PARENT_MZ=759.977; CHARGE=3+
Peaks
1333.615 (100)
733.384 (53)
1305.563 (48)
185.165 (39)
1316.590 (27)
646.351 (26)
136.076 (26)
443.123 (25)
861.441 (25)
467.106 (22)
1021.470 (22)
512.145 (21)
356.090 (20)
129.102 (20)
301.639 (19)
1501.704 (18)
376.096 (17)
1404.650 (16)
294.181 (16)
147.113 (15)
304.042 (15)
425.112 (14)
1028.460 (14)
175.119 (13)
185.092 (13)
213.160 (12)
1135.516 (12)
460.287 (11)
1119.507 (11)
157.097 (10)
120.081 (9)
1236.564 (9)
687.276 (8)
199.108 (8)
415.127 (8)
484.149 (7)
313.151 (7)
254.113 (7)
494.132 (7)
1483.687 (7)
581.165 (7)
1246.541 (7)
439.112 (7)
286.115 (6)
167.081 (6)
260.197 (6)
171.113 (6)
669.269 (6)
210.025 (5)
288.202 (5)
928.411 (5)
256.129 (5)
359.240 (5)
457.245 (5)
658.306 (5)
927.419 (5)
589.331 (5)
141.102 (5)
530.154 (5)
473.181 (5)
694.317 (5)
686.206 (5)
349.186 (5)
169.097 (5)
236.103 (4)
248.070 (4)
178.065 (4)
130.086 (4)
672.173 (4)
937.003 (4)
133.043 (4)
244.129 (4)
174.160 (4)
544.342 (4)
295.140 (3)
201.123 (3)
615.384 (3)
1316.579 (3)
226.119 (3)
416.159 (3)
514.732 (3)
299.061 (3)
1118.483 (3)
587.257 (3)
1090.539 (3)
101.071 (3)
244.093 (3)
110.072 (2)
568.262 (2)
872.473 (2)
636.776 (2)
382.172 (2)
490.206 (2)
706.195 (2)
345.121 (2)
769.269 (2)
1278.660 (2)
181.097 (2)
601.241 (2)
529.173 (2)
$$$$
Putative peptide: C[+39.9949]DPSSC[+57.0215]SPAPTNC[+57.0215]QSGETALR
Estimated confidence: moderate
Peak identities:
mz,ion
101.071,immonium Q
133.043,immonium C(cam)
141.102,internal-PA-CO
157.097,internal-PS-CO
167.081,internal-PS-H2O
169.097,internal-PA
171.113,internal-PT-CO
175.119,y1
181.097,internal-PT-H2O
185.092,internal-PS
199.108,internal-PT
248.070,internal-SC[+57.0215]
256.129,internal-SPA
288.202,y2
295.140,internal-PTN-H2O
313.151,internal-PTN
345.121,internal-C[+57.0215]SP
356.090,b3
359.240,y3
415.127,a4
416.159,internal-C[+57.0215]SPA
425.112,b4-H2O
443.123,b4
460.287,y4
473.181,internal-PTNC[+57.0215]
512.145,b5-H2O
530.154,b5
568.262,y10++
589.331,y5
601.241,internal-PTNC[+57.0215]Q
646.351,y6
658.306,y12-H2O++
672.173,b6-H2O
694.317,y13-NH3++
733.384,y7
861.441,y8
1021.470,y9
1118.483,y10-NH3
1135.516,y10
1236.564,y11
1316.590,y12-NH3
1333.615,y12
1404.650,y13
1483.687,y14-H2O
1501.704,y14

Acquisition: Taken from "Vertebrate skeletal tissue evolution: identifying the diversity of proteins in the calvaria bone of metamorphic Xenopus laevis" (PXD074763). Derived from Xenopus laevis. Sample conditions: material: calvaria bone (frontoparietal); time: stage NF60 (metamorphic tadpole). For digestion, trypsin was used. The experiment used Q Exactive HF-X as its mass spectrometer. The peak lists were processed by MaxQuant, which moves fragments of known charge to their 1+ m/z.